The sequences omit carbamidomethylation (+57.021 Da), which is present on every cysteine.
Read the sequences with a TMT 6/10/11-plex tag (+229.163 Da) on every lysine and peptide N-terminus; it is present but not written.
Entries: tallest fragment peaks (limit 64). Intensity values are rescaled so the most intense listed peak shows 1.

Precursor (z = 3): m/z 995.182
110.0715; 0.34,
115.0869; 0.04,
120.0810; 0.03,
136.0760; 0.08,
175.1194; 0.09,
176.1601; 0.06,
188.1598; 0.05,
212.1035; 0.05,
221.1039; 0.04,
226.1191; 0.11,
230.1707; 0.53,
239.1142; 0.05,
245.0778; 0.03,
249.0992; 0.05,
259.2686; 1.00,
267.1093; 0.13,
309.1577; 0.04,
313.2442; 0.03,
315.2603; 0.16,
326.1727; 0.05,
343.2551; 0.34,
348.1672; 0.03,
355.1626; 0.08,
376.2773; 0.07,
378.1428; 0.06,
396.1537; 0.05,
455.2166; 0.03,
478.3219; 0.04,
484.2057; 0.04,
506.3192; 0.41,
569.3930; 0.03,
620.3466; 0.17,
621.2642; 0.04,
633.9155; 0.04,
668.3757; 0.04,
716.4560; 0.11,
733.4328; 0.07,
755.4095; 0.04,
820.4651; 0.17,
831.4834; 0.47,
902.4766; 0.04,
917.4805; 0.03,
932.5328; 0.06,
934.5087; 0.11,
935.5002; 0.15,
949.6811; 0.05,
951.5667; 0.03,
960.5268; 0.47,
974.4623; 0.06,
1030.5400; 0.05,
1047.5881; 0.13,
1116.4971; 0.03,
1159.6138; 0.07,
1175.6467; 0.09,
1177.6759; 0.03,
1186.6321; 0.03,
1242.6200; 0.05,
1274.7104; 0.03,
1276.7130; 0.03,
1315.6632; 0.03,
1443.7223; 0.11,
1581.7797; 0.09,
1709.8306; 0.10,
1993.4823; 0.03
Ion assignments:
H immonium: 110.07
Y immonium: 136.08
internal PQ: 226.12
whole tag: 230.17
internal EH-CO: 239.11
y2-H2O: 245.08
internal EH-H2O: 249.10
internal EH: 267.11
a1: 315.26
internal PLD: 326.17
b1: 343.26
internal EPQ: 355.16
internal EEH-H2O: 378.14
internal EEH: 396.15
internal PLDE: 455.22
a2: 478.32
internal EPQE: 484.21
b2: 506.32
y3: 620.35
internal PQEEH: 621.26
b4: 716.46
y4: 733.43
y5: 820.47
b5: 831.48
y6-NH3: 917.48
a6: 932.53
y6: 934.51
b6: 960.53
y7: 1047.59
y8: 1175.65
y9: 1274.71
b10: 1443.72
b12: 1709.83
Call: IYPLDEPQEEHEVQLNSLKED
Certainty: confident
Also possible: none found
PTMs: only the fixed ones; Theoretical neutral mass: 2982.5228 Da; Source protein: Small, acid-soluble spore protein H (sspH, O31552); Residues: 39-59; Observed mass: 2982.524 Da

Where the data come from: The sample material stems from Bacillus subtilis PY79. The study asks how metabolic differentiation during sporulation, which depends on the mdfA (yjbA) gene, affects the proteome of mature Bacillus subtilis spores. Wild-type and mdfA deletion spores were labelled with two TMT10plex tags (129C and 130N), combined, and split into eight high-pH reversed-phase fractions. Sample conditions: strain: PY79; material: mature spores; extract: high pH reversed-phase peptide fraction; fraction: 2. The digest was prepared with trypsin. Note that the instrument was Orbitrap Fusion.